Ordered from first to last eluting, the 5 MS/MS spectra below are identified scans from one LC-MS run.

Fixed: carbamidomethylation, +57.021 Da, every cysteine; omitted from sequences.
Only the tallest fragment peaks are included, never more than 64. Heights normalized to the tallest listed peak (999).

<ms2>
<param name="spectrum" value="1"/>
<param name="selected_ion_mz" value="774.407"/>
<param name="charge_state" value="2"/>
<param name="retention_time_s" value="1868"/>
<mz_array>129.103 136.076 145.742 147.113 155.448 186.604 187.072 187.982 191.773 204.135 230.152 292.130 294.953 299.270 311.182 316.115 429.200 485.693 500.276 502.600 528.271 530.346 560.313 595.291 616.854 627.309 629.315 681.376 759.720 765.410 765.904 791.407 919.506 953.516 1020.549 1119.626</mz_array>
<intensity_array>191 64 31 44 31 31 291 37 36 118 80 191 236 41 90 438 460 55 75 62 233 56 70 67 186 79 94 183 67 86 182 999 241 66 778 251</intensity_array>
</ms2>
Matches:
1. GEELVTKPVGGNYGK	near certain
Elemental formula: C68H110N18O23
Calculated monoisotopic mass: 1546.7991 Da
Residues the ladder does not order: G1-E2, P8-V9, G10-Y13
Peaks accounted for:
y8	791.407
y10	1020.549
b4	429.200
b3	316.115
b2	187.072
y11	1119.626
y9	919.506
b5	528.271
y1-H2O	129.103
y12²⁺	616.854
y13²⁺	681.376
precursor-NH3²⁺	765.904
y2	204.135
b6	629.315
precursor-H2O²⁺	765.410
int(TK)	230.152
a5	500.276
y11²⁺	560.313
y6	595.291
Y immonium	136.076
y1	147.113

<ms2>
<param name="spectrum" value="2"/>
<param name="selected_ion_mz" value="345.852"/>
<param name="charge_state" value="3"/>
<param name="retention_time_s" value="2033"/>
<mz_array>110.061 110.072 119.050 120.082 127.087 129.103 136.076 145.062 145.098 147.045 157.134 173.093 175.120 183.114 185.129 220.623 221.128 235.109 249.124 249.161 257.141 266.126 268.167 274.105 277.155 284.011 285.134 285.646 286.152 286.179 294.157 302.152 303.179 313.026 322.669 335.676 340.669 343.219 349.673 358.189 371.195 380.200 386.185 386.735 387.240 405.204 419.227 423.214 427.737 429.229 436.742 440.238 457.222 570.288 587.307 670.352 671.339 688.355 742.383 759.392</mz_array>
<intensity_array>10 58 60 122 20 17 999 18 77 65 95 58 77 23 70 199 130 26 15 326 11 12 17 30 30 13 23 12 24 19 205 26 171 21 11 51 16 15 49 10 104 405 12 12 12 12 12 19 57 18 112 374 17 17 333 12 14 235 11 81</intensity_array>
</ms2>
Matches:
1. YLATFHQR	near certain
Elemental formula: C48H70N14O12
Calculated monoisotopic mass: 1034.5298 Da
Residues the ladder does not order: none
Peaks accounted for:
Y immonium	136.076
y6²⁺	380.200
y3	440.238
y4	587.307
a2	249.161
y5	688.355
y4²⁺	294.157
y3²⁺	220.623
y2	303.179
int(TF-CO)	221.128
F immonium	120.082
y7²⁺	436.742
y6-H2O²⁺	371.195
int(LA-CO)	157.134
y6	759.392
int(AT-CO)	145.098
y1	175.120
int(LA)	185.129
H immonium	110.072
int(AT)	173.093
y7-H2O²⁺	427.737
y5-H2O²⁺	335.676
b2	277.155
y2-NH3	286.152
int(FH)	285.134
y3-NH3	423.214
int(LAT)	286.179
int(LAT-H2O)	268.167
int(ATFH)	457.222
int(TF)	249.124
int(HQ)	266.126
int(TFH)	386.185
y4-NH3²⁺	285.646
int(FH-CO)	257.141

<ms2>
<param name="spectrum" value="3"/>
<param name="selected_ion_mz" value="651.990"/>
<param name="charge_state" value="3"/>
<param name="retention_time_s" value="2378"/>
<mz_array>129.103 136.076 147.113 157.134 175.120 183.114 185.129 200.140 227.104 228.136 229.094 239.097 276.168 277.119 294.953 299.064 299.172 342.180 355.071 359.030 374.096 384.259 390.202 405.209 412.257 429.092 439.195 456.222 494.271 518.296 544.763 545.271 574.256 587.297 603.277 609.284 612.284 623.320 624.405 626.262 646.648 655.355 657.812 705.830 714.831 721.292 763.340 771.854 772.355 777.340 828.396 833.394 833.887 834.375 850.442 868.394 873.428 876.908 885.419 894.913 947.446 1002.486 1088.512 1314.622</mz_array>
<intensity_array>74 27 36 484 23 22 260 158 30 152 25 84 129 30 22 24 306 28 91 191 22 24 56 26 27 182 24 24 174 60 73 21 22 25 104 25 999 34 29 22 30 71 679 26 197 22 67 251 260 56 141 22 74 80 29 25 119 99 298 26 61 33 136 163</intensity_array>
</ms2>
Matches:
1. AINLNNPESQSMHLETR	near certain
Elemental formula: C80H132N26O29S
Calculated monoisotopic mass: 1952.9374 Da
Residues the ladder does not order: A1-I2, S9-Q10, S11-M12
Peaks accounted for:
y11²⁺	657.812
a2	157.134
b3	299.172
y15²⁺	885.419
b2	185.129
y13²⁺ M+1	772.355
y13²⁺	771.854
y12²⁺	714.831
y11	1314.622
int(IN-CO)	200.140
int(IN)	228.136
y14²⁺	828.396
y9	1088.512
y2	276.168
y7	873.428
y15-NH3²⁺	876.908
y9²⁺	544.763
y5	655.355
y13-NH3²⁺	763.340
y4	518.296
b6-NH3	623.320
int(PE)	227.104
int(NLN)	342.180
b4	412.257
y3	405.209
y12-H2O²⁺	705.830
y10²⁺	609.284
int(NN)	229.094
int(NLNN)	456.222
a4	384.259
y1	175.120

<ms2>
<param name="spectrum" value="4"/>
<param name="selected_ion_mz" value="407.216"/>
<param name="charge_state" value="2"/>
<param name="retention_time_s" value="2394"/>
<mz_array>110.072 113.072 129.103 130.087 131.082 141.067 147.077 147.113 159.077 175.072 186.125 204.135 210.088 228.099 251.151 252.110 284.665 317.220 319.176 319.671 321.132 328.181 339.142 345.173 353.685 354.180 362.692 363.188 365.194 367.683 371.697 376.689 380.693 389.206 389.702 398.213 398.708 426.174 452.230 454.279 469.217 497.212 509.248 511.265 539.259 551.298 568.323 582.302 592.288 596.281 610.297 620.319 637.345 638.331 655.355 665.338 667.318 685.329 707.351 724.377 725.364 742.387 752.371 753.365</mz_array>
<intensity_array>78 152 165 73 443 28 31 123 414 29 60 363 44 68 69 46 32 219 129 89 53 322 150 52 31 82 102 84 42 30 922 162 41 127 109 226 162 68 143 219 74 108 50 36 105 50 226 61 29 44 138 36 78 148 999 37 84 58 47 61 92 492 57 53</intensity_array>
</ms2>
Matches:
1. ASSNHLGK	near certain
Elemental formula: C33H56N12O12
Calculated monoisotopic mass: 812.4141 Da
Residues the ladder does not order: none
Peaks accounted for:
y6	655.355
y7²⁺	371.697
y7	742.387
a2	131.082
b2	159.077
y2	204.135
y6²⁺	328.181
precursor-H2O²⁺	398.213
y5	568.323
y4	454.279
y3	317.220
y1-H2O	129.103
int(SNH)	339.142
y6-NH3	638.331
int(SNHL)	452.230
b6	610.297
y6-H2O²⁺	319.176
y1	147.113
b5	497.212
y7-H2O²⁺	362.692
y7-NH3	725.364
y6-NH3²⁺	319.671
b7	667.318
y7-NH3²⁺	363.188
H immonium	110.072
y6-H2O	637.345
a5	469.217
y1-NH3	130.087
int(HL)	251.151
b3-H2O	228.099
int(SSNH)	426.174
a6	582.302
y7-H2O	724.377
y2-H2O	186.125
int(SNH-H2O)	321.132
y5-NH3	551.298
int(NH)	252.110
int(NHL)	365.194
y5²⁺	284.665
int(SS-CO)	147.077
b6-H2O	592.288
int(SS)	175.072
b2-H2O	141.067

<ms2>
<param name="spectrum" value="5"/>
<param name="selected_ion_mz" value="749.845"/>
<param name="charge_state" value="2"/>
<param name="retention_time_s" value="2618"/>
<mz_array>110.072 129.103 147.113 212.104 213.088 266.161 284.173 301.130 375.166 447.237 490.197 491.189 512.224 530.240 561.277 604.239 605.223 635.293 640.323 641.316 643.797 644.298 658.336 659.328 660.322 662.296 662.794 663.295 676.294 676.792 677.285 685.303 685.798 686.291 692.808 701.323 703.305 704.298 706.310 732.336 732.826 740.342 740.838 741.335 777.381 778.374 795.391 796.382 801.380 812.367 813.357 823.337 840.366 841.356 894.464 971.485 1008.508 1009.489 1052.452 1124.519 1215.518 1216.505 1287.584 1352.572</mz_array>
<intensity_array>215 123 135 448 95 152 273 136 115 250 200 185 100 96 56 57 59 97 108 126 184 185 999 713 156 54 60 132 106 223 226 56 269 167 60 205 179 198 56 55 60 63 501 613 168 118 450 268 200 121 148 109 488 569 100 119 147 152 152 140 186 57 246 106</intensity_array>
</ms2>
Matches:
1. PNYDN[Deamidated]VHPNYHK	near certain
Elemental formula: C67H91N19O21
Calculated monoisotopic mass: 1497.6637 Da
Residues the ladder does not order: none
Peaks accounted for:
y5	658.336
precursor-NH3²⁺	741.335
b7	841.356
precursor-H2O²⁺	740.838
y6	795.391
b2	212.104
y2	284.173
y3	447.237
y10	1287.584
b11²⁺	676.792
H immonium	110.072
y11²⁺	701.323
b4	490.197
b6	704.298
b10	1215.518
y10²⁺	644.298
b6-H2O	686.291
y8	1009.489
y2-H2O	266.161
b9	1052.452
a7	813.357
y9	1124.519
int(YH)	301.130
y1	147.113
y5-NH3	641.316
y1-H2O	129.103
y6-NH3	778.374
b3	375.166
b7-H2O	823.337
b11	1352.572
a6	676.294
y7	894.464
y10-H2O²⁺	635.293
y11-NH3²⁺	692.808
b5	605.223
y4	561.277

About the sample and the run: The sample material stems from Homo sapiens. Fragmentation technique: HCD.